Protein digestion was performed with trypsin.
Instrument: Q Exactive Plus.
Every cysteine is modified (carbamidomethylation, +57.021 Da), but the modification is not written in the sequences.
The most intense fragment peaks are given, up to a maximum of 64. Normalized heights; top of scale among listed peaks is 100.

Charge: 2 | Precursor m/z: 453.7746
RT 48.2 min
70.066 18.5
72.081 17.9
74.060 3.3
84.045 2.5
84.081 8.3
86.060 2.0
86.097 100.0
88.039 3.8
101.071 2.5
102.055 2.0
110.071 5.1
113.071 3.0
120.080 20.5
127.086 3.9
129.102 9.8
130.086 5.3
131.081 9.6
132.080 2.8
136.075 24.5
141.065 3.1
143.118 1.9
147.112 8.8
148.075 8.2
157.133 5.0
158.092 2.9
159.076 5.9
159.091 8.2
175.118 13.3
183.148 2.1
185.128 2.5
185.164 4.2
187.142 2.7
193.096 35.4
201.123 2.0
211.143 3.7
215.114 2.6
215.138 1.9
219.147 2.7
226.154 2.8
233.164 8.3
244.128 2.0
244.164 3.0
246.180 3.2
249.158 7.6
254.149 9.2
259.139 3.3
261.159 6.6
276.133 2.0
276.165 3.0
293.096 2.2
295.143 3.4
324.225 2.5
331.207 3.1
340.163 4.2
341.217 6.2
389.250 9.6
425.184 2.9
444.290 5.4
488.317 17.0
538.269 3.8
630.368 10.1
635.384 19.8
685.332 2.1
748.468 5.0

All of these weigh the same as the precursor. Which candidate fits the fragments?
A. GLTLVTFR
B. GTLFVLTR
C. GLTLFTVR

Which one? B, GTLFVLTR.

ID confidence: 99%
Peak annotations: 175.118 y1 | 276.165 y2 | 389.250 y3 | 488.317 y4 | 635.384 y5 | 748.468 y6 | 159.076 b2 | 158.092 y1-NH3 | 259.139 y2-NH3 | 141.065 b2-H2O | 254.149 b3-H2O | 131.081 a2 | 244.164 a3 | 187.142 internal TL-CO | 215.138 internal TL | 233.164 internal LF-CO | 261.159 internal LF | 72.081 V immonium | 74.060 T immonium | 86.097 L/I immonium | 120.080 F immonium